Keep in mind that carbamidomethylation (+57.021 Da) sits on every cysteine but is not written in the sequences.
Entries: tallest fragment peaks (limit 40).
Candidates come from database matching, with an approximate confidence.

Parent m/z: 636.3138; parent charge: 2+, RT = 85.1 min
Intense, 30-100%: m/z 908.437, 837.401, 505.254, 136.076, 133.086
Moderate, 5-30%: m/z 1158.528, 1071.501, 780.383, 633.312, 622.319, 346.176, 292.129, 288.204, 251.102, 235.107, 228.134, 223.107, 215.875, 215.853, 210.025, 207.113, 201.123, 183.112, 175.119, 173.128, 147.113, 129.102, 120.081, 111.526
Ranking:
  ISYAGFQGCIR (confidence 0.99)
Modified residues: only the fixed ones
Molecular formula: C56H86N16O16S
Calculated mass: 1270.6128 Da
Backbone bonds with an ion: 9 of 10
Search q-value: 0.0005
Measured neutral mass: 1270.613 Da
Order not fixed by the main ion series: G8-C9
Fragment ions: 175.119 = y1 +R, 288.204 = y2 +I, 505.254 = y4 +GC, 633.312 = y5 +Q, 780.383 = y6 +F, 837.401 = y7 +G, 908.437 = y8 +A, 1071.501 = y9 +Y, 1158.528 = y10 +S, 201.123 = b2 +IS, 183.112 = b2-H2O, 346.176 = b3-H2O, 173.128 = a2, 207.113 = internal YA-CO, 223.107 = internal SY-CO, 235.107 = internal YA, 251.102 = internal SY, 292.129 = internal YAG, 120.081 = F immonium, 136.076 = Y immonium

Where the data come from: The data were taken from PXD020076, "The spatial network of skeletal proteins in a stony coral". Sample from Stylophora pistillata. Recorded for this sample: material: skeleton (cleaned skeletal powder); treatment: BS3 cross-linking; extract: EDTA-soluble skeletal organic matrix. Proteins were digested with trypsin. Note that the instrument was Q Exactive HF.